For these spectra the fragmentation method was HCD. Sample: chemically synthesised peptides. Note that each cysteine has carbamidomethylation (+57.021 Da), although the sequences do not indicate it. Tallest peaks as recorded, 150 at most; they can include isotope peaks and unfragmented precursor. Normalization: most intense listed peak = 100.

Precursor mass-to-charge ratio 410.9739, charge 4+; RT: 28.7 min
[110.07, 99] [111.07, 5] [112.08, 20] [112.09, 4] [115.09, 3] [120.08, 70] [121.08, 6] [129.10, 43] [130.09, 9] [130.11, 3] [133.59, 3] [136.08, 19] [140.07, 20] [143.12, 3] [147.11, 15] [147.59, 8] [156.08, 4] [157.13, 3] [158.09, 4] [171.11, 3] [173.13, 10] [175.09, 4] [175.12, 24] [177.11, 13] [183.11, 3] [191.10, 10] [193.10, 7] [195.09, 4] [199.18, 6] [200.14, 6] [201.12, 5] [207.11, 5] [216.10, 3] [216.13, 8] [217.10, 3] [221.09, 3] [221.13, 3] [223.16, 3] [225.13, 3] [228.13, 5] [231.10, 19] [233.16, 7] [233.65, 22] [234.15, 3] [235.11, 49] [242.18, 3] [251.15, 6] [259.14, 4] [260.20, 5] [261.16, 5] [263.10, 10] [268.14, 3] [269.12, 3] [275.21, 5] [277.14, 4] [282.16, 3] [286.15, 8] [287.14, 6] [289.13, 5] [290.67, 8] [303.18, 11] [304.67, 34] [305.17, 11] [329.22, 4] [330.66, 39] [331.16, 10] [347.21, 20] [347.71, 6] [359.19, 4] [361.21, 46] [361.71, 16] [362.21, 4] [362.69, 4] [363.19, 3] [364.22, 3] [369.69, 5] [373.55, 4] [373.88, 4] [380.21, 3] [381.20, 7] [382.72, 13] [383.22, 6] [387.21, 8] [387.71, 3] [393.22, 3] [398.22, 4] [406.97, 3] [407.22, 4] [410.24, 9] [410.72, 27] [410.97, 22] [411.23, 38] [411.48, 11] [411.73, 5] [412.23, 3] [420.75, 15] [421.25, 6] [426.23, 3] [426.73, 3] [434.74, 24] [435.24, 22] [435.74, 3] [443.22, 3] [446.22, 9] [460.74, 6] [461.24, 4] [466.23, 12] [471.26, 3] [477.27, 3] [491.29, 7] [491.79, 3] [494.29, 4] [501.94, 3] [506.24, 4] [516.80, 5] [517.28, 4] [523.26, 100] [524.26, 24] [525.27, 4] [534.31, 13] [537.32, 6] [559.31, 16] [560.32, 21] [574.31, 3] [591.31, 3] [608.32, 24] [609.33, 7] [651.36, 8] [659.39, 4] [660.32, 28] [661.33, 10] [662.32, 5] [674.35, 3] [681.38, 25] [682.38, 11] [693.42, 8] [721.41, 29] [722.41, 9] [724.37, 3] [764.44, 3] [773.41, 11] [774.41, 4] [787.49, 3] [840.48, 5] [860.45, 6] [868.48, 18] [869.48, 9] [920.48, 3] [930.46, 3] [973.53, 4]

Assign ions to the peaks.
H immonium = 110.07, H immonium isotope = 111.07, R-17 immonium = 112.09, F immonium = 120.08, F immonium isotope = 121.08, Y immonium = 136.08, b2^2+ = 147.59, y1-17 = 158.09, int. SI-28 = 173.13, y1 = 175.12, int. SI-18 = 183.11, b3^2+ = 191.10, int. GY-28 = 193.10, int. HG = 195.09, int. IN-28 = 200.14, int. SI = 201.12, int. GY = 221.09, int. LH-28 = 223.16, int. IN = 228.13, int. LF-28 = 233.16, int. LH = 251.15, int. LF = 261.16, b2-17 = 277.14, y2-17 = 286.15, y2 = 303.18, b5^2+ = 304.67, b5^2+ isotope = 305.17, y5^2+ = 330.66, y5^2+ isotope = 331.16, b6^2+ = 361.21, b6^2+ isotope = 361.71, b6^2+ 2nd isotope = 362.21, b9^3+ = 373.55, b9^3+ isotope = 373.88, b3 = 381.20, y6^2+ = 387.21, y6^2+ isotope = 387.71, int. FLH = 398.22, parent^4+ = 410.97, parent^4+ isotope = 411.23, parent^4+ 2nd isotope = 411.48, parent^4+ 3rd isotope = 411.73, b7-17^2+ = 426.23, b7^2+ = 434.74, y7^2+ = 460.74, y7^2+ isotope = 461.24, y3 = 466.23, b8^2+ = 491.29, b8^2+ isotope = 491.79, b4 = 494.29, y12^3+ = 501.94, y4-17 = 506.24, y8^2+ = 517.28, y4 = 523.26, y4 isotope = 524.26, y4 2nd isotope = 525.27, y9^2+ = 574.31, b5-17 = 591.31, b5 = 608.32, b5 isotope = 609.33, y5 = 660.32, y5 isotope = 661.33, y11^2+ = 674.35, b6 = 721.41, b6 isotope = 722.41, y6 = 773.41, y6 isotope = 774.41, a7 = 840.48, b7 = 868.48, b7 isotope = 869.48, y7 = 920.48

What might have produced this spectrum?
HRSINLFLHGYQR, high, 99%

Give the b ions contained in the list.
b2, b3, b4, b5, b6, b7, b8 and b9.

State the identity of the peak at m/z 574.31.
Ion y9^2+ is the peak at m/z 574.31: the last 9 residues (NLFLHGYQR), charge 2+.